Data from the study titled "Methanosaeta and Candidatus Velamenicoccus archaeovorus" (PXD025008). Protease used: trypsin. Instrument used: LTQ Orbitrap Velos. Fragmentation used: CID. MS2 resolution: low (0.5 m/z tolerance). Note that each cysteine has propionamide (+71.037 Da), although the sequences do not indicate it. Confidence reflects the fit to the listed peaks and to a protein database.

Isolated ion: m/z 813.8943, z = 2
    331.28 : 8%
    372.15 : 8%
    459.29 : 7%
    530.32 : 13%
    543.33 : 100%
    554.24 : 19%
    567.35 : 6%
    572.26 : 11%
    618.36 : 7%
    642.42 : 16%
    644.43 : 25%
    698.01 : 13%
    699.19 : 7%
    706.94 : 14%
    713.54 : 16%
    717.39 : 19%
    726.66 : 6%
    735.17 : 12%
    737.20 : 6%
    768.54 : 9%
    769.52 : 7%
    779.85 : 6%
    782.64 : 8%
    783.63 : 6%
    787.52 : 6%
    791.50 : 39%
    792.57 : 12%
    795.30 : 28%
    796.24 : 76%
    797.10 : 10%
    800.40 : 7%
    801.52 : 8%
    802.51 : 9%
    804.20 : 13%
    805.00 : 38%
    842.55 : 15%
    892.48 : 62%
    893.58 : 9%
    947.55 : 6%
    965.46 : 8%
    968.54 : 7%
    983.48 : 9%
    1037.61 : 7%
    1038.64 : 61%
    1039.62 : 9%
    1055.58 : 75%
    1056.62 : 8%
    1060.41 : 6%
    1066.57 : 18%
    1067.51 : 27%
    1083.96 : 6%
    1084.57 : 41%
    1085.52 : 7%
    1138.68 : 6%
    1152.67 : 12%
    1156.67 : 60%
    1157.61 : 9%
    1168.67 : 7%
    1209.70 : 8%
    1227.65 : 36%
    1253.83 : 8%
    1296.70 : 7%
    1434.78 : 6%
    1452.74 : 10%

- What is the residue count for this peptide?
  16 residues long.

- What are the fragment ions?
  331.28 y(3) +GVR, 459.29 y(4) +Q, 530.32 y(5) +A, 644.43 y(6) +N, 791.50 y(7) +F, 892.48 y(8) +T, 1055.58 y(9) +Y, 1156.67 y(10) +T, 1227.65 y(11) +A, 706.94 y(14)++ +GGA, 572.26 b(7), 983.48 b(10) +YTF, 1168.67 b(12) +NA, 1296.70 b(13) +Q, 1452.74 b(15) +GV, 1037.61 y(9)-H2O, 1138.68 y(10)-H2O, 1209.70 y(11)-H2O, 698.01 y(14)-H2O++, 554.24 b(7)-H2O, 717.39 b(8)-H2O, 965.46 b(10)-H2O, 1434.78 b(15)-H2O, 372.15 a(5), 805.00 precursor-H2O++, 792.57 y(7) isotope, 893.58 y(8) isotope, 1056.62 y(9) isotope, 1157.61 y(10) isotope

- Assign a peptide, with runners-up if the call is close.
  * VDGGAATYTFNAQGVR (prob. 99%)

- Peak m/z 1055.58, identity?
  m/z 1055.58 is due to y(9), that is, the last 9 residues (YTFNAQGVR), charge 1+.

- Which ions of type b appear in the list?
  b7, b10, b12, b13 and b15.